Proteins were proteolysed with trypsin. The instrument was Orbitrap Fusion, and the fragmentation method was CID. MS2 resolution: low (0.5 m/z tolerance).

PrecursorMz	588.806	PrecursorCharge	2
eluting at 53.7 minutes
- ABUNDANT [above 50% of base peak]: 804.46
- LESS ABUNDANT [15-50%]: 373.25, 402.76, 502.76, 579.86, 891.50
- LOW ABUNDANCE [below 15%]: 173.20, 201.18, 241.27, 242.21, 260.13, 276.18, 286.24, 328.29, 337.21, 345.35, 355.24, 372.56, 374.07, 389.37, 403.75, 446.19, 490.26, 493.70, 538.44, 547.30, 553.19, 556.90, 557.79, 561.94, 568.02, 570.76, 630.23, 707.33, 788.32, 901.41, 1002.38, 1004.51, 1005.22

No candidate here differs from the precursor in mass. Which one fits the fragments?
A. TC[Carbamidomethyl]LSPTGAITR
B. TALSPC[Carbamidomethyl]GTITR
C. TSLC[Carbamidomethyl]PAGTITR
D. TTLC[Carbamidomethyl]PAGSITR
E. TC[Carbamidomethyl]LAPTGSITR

B, that is, TALSPC[Carbamidomethyl]GTITR.

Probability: 0.99
What each peak is: 276.18 y2; 389.37 y3; 547.30 y5; 707.33 y6; 804.46 y7; 402.76 y7^2; 891.50 y8; 446.19 y8^2; 1004.51 y9; 502.76 y9^2; 173.20 b2; 286.24 b3; 373.25 b4; 355.24 b4-H2O; 579.86 p-H2O^2; 374.07 b4 13C